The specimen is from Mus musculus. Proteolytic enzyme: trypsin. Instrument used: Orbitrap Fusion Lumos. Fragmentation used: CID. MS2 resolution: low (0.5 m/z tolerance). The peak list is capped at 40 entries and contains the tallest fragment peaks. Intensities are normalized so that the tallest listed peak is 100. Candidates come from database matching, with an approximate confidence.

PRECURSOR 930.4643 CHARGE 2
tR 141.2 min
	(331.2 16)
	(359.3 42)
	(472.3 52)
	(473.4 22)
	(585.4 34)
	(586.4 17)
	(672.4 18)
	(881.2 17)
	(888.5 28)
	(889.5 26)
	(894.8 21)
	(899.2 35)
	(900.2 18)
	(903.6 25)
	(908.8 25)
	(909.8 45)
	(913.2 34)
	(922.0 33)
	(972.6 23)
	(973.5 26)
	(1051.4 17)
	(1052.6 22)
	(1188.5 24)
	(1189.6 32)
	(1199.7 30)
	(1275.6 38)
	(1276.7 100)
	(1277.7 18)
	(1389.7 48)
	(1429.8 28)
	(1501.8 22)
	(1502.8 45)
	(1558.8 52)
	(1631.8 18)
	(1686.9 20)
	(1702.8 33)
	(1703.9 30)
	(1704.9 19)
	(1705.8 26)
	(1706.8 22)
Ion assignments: 972.6 y7 | 1188.5 y9 | 1275.6 y10 | 1501.8 y12 | 359.3 b1 | 472.3 b2 | 585.4 b3 | 672.4 b4 | 888.5 b6 | 331.2 a1 | 473.4 b2 13C | 586.4 b3 13C
Best hit: [+229.1629]-ELISSEYFTEEQR (0.99)
Chemical formula: C79[13C]4H127N18[15N]O29; Theoretical neutral mass: 1858.9152 Da; Error: -0.6 ppm; Intensity explained: 28%; Source protein: Plectin (Plec, Q9QXS1); Position in protein: 3399-3411; Taxon: Mus musculus